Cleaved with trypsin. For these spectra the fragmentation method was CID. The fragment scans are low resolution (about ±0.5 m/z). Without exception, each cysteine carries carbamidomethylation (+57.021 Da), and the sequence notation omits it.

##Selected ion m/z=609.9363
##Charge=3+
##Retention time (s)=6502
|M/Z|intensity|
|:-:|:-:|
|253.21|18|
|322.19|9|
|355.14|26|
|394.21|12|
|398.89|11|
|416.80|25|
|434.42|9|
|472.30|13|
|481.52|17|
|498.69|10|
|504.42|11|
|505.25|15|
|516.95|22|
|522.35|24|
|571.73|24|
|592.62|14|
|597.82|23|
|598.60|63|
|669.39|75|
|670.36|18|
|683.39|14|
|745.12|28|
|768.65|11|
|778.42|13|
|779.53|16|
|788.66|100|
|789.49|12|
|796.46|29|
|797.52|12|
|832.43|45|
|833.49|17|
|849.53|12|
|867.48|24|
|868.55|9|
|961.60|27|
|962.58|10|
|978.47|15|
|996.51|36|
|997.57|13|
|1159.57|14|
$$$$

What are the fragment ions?
- 394.21: y3 +THH
- 522.35: y4 +Q
- 669.39: y5 +F
- 832.43: y6 +Y
- 416.80: y6++
- 961.60: y7 +E
- 481.52: y7++
- 516.95: y8++ +A
- 745.12: y12++
- 788.66: y13++ +S
- 253.21: b2 +DH
- 683.39: b6
- 796.46: b7 +L
- 398.89: b7++
- 867.48: b8 +A
- 434.42: b8++
- 996.51: b9 +E
- 498.69: b9++
- 1159.57: b10 +Y
- 768.65: b13++ +FQT
- 504.42: y4-H2O
- 472.30: y7-H2O++
- 779.53: y13-H2O++
- 322.19: b3-H2O
- 778.42: b7-H2O
- 978.47: b9-H2O
- 670.36: y5 M+1
- 797.52: b7 M+1
- 833.49: y6 M+1
- 868.55: b8 M+1
- 962.58: y7 M+1
- 997.57: b9 M+1

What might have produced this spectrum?
DHSLDDLAEYFQTHH
P(correct): 0.99

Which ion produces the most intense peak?
It is y13++ at m/z 788.66: the last 13 residues (SLDDLAEYFQTHH), charge 2+.

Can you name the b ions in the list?
b2, b6, b7, b8, b9, b10 and b13.

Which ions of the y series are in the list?
y3, y4, y5, y6, y7, y8, y12 and y13.